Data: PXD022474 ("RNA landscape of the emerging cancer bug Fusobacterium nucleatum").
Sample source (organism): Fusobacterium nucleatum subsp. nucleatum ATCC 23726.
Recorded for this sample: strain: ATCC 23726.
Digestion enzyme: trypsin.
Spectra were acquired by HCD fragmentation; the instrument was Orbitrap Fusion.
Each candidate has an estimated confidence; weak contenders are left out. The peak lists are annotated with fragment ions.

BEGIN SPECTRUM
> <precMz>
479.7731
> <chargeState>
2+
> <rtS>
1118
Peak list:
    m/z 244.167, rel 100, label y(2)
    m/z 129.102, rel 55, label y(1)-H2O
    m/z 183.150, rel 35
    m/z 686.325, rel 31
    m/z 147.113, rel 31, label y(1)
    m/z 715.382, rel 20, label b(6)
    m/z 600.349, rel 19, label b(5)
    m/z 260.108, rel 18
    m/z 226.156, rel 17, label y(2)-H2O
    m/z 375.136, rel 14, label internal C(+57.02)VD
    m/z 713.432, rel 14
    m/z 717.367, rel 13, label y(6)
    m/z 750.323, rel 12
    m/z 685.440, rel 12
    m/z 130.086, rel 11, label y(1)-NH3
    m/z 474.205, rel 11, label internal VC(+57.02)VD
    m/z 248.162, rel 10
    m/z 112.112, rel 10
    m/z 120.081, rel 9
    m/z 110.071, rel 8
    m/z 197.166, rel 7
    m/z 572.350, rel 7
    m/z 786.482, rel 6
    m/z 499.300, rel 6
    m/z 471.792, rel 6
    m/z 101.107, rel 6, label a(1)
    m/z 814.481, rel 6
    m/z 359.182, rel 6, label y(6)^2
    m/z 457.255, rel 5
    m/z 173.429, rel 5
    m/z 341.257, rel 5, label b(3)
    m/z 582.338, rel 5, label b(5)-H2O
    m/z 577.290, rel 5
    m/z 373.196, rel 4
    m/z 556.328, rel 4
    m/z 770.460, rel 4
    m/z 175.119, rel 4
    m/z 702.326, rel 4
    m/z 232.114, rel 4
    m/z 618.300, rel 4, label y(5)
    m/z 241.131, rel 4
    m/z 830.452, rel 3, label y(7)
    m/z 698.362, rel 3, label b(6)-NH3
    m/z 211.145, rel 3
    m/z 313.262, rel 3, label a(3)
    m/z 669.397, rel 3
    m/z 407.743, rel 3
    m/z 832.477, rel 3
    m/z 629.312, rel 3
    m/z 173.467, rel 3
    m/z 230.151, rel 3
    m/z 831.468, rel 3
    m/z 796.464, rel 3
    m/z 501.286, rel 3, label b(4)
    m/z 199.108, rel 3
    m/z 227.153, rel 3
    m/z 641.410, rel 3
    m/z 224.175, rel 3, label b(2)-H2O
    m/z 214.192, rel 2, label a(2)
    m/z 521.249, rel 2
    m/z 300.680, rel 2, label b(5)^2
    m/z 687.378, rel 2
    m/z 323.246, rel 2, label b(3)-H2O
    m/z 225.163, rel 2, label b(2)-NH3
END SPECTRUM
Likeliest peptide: KIVC(+57.02)VDPK
P(correct): 99%
Monoisotopic mass: 957.5317 Da
Explained intensity: 55%
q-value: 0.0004
Protein: Alcohol dehydrogenase, iron-dependent (HMPREF0397_0443, D5RB58)
Position in protein: 160-167
Organism: Fusobacterium nucleatum
Neutral mass: 957.532 Da